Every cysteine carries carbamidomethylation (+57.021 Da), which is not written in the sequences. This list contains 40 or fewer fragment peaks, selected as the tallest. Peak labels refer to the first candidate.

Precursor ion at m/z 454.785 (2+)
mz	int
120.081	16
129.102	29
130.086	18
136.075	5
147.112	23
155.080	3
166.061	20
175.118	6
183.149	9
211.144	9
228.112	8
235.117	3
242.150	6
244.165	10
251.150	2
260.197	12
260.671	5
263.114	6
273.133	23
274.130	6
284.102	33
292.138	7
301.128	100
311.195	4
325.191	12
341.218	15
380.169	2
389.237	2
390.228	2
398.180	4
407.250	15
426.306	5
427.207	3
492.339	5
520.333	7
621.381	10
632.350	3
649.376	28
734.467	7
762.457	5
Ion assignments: [(147.112, "y(1)"), (260.197, "y(2)"), (389.237, "y(3)"), (407.250, "b(3)"), (520.333, "b(4)"), (260.671, "b(4)^2"), (649.376, "b(5)"), (325.191, "b(5)^2"), (762.457, "b(6)"), (129.102, "y(1)-H2O"), (130.086, "y(1)-NH3"), (390.228, "b(3)-NH3"), (632.350, "b(5)-NH3"), (492.339, "a(4)"), (621.381, "a(5)"), (734.467, "a(6)")]
What it could be: {"RLHLELK": "60%", "RIHLEIK": "35%"}
Precursor neutral mass: 907.555 Da

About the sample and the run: Sample: Mus musculus. The sample: material: male germ cells; fraction: fraction 4. Digestion enzyme: trypsin. Fragmentation by HCD; spectra measured on Q Exactive HF.